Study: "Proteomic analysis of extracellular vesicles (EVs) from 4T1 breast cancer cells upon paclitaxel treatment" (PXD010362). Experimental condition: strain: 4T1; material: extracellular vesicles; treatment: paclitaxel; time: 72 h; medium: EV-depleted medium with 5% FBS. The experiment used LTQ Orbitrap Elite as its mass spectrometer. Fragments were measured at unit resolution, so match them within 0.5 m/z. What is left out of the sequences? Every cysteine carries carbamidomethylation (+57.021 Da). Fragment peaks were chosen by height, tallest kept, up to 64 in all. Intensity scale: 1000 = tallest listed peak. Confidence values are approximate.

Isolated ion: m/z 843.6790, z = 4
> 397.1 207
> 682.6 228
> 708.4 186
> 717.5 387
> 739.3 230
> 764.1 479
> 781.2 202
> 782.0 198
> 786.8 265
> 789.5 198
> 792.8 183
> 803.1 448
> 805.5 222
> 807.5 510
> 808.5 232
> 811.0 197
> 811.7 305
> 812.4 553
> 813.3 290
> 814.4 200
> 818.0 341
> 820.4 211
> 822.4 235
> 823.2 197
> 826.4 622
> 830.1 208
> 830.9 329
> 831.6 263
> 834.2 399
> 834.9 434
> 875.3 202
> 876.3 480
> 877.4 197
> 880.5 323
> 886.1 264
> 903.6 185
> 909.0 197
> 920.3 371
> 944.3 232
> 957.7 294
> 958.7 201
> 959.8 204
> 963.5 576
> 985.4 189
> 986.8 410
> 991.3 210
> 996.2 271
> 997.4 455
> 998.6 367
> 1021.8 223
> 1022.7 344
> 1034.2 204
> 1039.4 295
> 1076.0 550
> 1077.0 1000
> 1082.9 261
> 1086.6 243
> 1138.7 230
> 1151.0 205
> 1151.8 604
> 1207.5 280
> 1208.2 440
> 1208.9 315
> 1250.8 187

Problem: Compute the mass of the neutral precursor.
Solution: By the relation M = (m/z − 1.00728) × 4, M is 3370.687 Da.

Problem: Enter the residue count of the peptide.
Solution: Its length is 28 residues.

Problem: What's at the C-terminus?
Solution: Residue: lysine (K).

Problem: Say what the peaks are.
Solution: {"y6": 717.5, "y16^2+": 997.4, "y20^2+": 1250.8, "y20^3+": 834.2, "y24^3+": 986.8, "y26^3+": 1039.4, "y27^3+": 1077.0, "b15^2+": 876.3, "b16^2+": 957.7, "b18^2+": 1086.6, "b19^2+": 1151.0, "b20^2+": 1207.5, "b20^3+": 805.5, "b22^3+": 886.1, "b27^3+": 1076.0, "b4-H2O": 397.1, "b14^2+ or y13^2+": 811.7}

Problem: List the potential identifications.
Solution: [-17.0265]-CLSAAEEKYSQKEDKYEEEIKILTDKLK
Assignment confidence: secure